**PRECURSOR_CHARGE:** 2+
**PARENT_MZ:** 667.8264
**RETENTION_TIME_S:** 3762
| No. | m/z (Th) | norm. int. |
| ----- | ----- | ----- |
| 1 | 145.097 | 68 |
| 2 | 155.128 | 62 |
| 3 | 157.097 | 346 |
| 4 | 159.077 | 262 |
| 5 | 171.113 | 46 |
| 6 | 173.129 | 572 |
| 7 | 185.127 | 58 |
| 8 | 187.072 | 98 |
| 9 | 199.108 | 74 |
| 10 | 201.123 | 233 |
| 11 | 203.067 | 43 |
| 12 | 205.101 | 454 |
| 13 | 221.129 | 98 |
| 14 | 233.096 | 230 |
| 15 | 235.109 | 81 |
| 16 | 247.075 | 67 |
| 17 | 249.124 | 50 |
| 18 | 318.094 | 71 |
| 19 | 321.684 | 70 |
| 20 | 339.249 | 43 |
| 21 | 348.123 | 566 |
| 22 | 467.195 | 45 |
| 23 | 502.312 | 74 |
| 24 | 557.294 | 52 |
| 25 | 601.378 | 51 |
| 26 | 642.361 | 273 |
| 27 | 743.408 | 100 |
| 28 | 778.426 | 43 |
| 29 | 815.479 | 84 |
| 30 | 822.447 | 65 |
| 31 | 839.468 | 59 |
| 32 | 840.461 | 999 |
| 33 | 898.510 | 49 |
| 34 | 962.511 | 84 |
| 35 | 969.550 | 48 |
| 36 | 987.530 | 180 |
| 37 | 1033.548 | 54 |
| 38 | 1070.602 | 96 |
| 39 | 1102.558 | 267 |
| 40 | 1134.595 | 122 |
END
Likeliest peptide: TMDFPTPAAAFR(+10.01) (0.99)
Chemical formula: C54[13C]6H89N11[15N]4O17S
Monoisotopic mass: 1333.6364 Da
Precursor mass error: +1.4 ppm
Intensity explained: 54%
Bonds covered: 6 of 11
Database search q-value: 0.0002
Species: Homo sapiens
Precursor neutral mass: 1333.638 Da
Order taken from the database: T1-M2, P7-F11
Fragment ions:
m/z 171.11: internal-PT-28
m/z 185.13: y(1)
m/z 199.11: internal-PT
m/z 205.10: a(2)
m/z 233.10: b(2)
m/z 247.08: internal-MD
m/z 321.68: y(6)^2
m/z 348.12: b(3)
m/z 642.36: y(6)
m/z 743.41: y(7)
m/z 822.45: y(8)-18
m/z 840.46: y(8)
m/z 987.53: y(9)
m/z 1102.56: y(10)

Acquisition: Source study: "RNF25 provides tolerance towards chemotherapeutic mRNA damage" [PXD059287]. The analysed material came from Homo sapiens. Conditions of this sample: strain: HAP1; material: cells; dose: 5 µM; time: 4 hours; extract: diGly (ubiquitin remnant) peptide enrichment. The digesting enzyme was trypsin. Recorded with HCD fragmentation (instrument: Q Exactive Plus).